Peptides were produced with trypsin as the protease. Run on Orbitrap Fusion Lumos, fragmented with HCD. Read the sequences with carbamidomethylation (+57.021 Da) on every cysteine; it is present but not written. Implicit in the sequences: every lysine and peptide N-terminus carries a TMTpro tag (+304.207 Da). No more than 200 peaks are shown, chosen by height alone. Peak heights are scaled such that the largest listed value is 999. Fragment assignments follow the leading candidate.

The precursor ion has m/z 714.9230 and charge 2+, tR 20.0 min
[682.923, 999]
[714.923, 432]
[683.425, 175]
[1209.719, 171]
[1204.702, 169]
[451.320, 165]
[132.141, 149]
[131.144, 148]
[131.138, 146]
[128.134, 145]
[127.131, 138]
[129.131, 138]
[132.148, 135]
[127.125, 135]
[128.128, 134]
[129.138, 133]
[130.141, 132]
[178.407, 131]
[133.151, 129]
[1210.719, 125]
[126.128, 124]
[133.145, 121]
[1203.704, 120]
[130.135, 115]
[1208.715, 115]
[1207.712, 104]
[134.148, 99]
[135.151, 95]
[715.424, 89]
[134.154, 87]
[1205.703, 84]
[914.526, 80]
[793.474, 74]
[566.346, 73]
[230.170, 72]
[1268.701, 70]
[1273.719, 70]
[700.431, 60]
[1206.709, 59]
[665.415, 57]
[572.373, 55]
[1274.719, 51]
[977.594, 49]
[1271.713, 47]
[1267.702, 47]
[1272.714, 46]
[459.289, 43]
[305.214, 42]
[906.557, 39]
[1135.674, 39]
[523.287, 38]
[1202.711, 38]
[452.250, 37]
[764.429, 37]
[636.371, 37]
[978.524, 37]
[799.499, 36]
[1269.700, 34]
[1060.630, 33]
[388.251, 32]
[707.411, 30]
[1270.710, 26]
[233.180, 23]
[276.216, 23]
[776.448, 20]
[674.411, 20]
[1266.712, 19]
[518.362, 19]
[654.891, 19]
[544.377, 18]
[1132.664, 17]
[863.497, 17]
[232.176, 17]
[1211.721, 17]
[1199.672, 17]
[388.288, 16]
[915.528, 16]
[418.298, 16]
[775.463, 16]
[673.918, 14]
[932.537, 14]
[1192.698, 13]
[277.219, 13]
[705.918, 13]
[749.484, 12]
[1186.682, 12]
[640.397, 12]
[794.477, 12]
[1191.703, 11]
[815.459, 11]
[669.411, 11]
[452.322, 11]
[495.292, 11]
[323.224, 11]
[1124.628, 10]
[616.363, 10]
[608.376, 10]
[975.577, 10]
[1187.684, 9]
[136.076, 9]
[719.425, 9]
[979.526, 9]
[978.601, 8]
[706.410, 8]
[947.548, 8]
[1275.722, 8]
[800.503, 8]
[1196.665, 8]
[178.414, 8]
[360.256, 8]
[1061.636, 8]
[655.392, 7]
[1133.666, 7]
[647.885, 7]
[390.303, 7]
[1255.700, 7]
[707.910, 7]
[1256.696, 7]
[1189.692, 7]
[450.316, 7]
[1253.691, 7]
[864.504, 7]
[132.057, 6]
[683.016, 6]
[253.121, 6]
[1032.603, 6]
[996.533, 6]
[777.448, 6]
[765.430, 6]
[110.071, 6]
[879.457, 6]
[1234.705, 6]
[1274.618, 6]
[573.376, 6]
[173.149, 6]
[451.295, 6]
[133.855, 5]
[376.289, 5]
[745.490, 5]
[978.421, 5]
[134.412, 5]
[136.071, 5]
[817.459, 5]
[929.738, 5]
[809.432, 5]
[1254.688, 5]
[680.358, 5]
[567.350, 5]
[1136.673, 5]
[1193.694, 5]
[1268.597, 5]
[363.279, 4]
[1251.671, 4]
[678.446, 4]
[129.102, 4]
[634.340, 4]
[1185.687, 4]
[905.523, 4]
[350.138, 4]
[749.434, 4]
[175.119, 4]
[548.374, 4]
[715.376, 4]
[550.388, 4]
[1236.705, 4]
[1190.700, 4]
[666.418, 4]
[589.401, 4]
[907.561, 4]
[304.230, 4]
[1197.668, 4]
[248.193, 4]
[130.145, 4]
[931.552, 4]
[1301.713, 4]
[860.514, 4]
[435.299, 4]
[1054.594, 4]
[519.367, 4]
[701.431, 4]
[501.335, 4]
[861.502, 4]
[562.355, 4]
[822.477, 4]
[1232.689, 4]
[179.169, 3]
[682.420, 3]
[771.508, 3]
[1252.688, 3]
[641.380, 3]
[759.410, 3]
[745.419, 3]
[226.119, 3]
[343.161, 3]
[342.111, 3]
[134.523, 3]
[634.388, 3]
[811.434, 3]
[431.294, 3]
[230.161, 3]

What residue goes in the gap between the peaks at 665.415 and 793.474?
The two peaks differ by 128.059; this matches glutamine (Q), residue mass 128.059.

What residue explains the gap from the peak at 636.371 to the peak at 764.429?
Gap of 128.058 observed, consistent with residue mass 128.059 for glutamine (Q).

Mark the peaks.
y1: 451.320
y2: 566.346
y3: 665.415
y4: 793.474
y5: 906.557
y6: 977.594
b1: 452.250
b2: 523.287
b3: 636.371
b4: 764.429
b5: 863.497
b6: 978.524
y4-H2O: 775.463
y4-NH3: 776.448
b2-CH4SO: 459.289
b3-CH4SO: 572.373
b4-CH4SO: 700.431
b5-CH4SO: 799.499
b6-CH4SO: 914.526
a2: 495.292
a3: 608.376
precursor-CH4SO 2+: 682.923
precursor-H2O 2+: 705.918
precursor-NH3 2+: 706.410
precursor 2+: 714.923
intact tag: 305.214
reporter ion: 126.128
reporter ion: 127.125
reporter ion: 127.131
reporter ion: 128.128
reporter ion: 128.134
reporter ion: 129.131
reporter ion: 129.138
reporter ion: 130.135
reporter ion: 130.141
reporter ion: 130.145
reporter ion: 131.138
reporter ion: 131.144
reporter ion: 132.141
reporter ion: 132.148
reporter ion: 133.145
reporter ion: 133.151
reporter ion: 134.148
reporter ion: 134.154
reporter ion: 135.151
y1 iso1: 452.322
y2 iso1: 567.350
b3-CH4SO iso1: 573.376
y3 iso1: 666.418
precursor-CH4SO 2+ iso1: 683.425
b4-CH4SO iso1: 701.431
precursor 2+ iso1: 715.424
b4 iso1: 765.430
y4-NH3 iso1: 777.448
y4 iso1: 794.477
b5-CH4SO iso1: 800.503
b5 iso1: 864.504
y5 iso1: 907.561
b6-CH4SO iso1: 915.528
y6 iso1: 978.601
b6 iso1: 979.526

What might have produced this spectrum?
M[Oxidation]AIQVDK (0.99)